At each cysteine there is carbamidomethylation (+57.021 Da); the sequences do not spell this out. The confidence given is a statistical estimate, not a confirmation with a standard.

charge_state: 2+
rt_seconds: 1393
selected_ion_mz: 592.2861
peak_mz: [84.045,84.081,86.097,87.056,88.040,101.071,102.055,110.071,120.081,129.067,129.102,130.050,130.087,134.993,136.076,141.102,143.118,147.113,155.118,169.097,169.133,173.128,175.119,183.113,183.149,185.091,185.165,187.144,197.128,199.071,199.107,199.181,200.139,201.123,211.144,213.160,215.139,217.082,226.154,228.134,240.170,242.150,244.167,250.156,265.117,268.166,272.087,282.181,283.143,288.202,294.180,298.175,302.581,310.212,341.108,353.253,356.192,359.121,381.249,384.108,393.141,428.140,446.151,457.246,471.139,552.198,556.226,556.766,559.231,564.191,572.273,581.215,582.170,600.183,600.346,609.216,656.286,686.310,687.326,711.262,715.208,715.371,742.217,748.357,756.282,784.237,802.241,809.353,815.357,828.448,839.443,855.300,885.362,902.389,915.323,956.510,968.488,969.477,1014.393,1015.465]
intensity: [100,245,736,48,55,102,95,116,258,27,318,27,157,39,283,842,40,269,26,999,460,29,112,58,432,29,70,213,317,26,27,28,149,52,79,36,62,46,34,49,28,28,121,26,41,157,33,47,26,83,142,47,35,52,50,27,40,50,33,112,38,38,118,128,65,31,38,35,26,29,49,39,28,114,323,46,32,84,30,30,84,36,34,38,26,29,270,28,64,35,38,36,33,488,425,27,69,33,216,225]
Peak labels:
84.045  immonium E-H2O
84.081  immonium K-NH3
86.097  immonium L/I
87.056  immonium N
88.040  immonium D
102.055  immonium E
120.081  immonium F
129.102  y1-H2O
130.087  y1-NH3
136.076  immonium Y
141.102  a2
147.113  y1
169.097  b2
173.128  internal-IS-CO
183.113  internal-IS-H2O
183.149  internal-PI-CO
199.071  internal-SE-H2O
201.123  internal-IS
211.144  internal-PI
217.082  internal-SE
282.181  b3
294.180  y2
298.175  internal-PIS
341.108  internal-END-H2O
359.121  internal-END
393.141  internal-NDY
446.151  internal-SEND
457.246  y3
556.766  y9 2+
572.273  y4
656.286  internal-PISEND
686.310  y5
815.357  y6
885.362  y7-NH3
902.389  y7
1015.465  y8
Proposed sequence: APISENDYFK
Match probability: 99%
Modified residues: none | Theoretical neutral mass: 1182.5557 Da | Explained intensity: 57% | Backbone bonds with an ion: 9 of 9 | From protein: Zinc finger protein, putative (PF3D7_0906600, Q8I383) | Residues: 799-808 | Organism: Plasmodium falciparum | Neutral mass: 1182.558 Da

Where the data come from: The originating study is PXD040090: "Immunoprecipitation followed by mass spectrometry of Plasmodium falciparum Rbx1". The sample analysed here came from Plasmodium falciparum 3D7. Sample details: genotype: episomal PfRbx1-myc expression; treatment: Myc-Trap immunoprecipitation; extract: anti-Myc immunoprecipitate eluate. Protein cleavage by trypsin. Instrument: Q Exactive HF (fragmentation by HCD).